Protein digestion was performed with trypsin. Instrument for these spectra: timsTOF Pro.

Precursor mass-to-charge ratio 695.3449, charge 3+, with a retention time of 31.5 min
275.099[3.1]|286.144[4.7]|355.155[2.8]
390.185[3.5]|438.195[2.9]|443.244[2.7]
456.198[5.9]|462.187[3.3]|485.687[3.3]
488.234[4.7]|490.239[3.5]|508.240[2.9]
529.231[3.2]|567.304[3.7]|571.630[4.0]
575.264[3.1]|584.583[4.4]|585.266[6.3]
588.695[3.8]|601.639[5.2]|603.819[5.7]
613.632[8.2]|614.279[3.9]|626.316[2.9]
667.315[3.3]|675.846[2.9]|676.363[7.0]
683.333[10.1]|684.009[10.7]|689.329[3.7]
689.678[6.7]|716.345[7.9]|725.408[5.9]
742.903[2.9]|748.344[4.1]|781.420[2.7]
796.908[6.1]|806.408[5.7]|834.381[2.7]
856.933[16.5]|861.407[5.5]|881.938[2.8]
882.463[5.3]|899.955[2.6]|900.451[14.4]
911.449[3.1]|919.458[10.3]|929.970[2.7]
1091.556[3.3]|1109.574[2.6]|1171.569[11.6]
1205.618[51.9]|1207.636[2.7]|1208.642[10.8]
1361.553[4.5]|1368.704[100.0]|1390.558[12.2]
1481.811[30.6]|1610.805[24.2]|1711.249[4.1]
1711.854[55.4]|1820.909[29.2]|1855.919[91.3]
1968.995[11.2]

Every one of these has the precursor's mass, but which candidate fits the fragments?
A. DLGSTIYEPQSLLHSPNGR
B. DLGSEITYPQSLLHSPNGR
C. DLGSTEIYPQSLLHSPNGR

It's C: DLGSTEIYPQSLLHSPNGR.

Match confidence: 99%
Interpreted peaks: y(4) (443.244), y(6) (667.315), y(11) (1205.618), y(12) (1368.704), y(13) (1481.811), y(14) (1610.805), y(15) (1711.854), y(16)^2 (899.955), y(17) (1855.919), y(18) (1968.995), b(3) (286.144), b(7) (716.345), y(10)-NH3 (1091.556), y(12)-H2O^2 (675.846), y(14)-H2O^2 (796.908), y(17)-H2O^2 (919.458), b(4)-H2O (355.155), b(8)-H2O (861.407), precursor-NH3^3 (689.678)